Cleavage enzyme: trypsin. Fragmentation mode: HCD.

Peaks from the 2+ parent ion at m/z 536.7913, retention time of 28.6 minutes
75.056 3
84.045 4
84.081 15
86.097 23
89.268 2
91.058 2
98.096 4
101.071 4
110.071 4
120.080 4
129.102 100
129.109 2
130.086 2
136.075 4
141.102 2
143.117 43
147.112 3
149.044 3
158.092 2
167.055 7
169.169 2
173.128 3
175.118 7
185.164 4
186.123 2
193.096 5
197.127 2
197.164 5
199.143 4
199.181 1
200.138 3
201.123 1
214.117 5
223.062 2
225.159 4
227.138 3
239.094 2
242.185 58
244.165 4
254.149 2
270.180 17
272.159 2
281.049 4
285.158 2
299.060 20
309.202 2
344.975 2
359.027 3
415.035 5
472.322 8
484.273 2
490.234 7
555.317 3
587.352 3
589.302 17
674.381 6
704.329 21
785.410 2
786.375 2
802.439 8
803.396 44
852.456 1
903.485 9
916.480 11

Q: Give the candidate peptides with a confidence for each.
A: [Carbamidomethyl]-VLVDVSNNR
How sure: good

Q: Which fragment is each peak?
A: 86.097 (Imm-L/I), 129.102 (a1), 158.092 (y1-NH3), 175.118 (y1), 242.185 (a2), 270.180 (b2), 484.273 (b4), 490.234 (y4), 589.302 (y5), 704.329 (y6), 786.375 (y7-NH3), 803.396 (y7), 916.480 (y8)

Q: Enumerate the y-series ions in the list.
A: y1, y4, y5, y6, y7 and y8.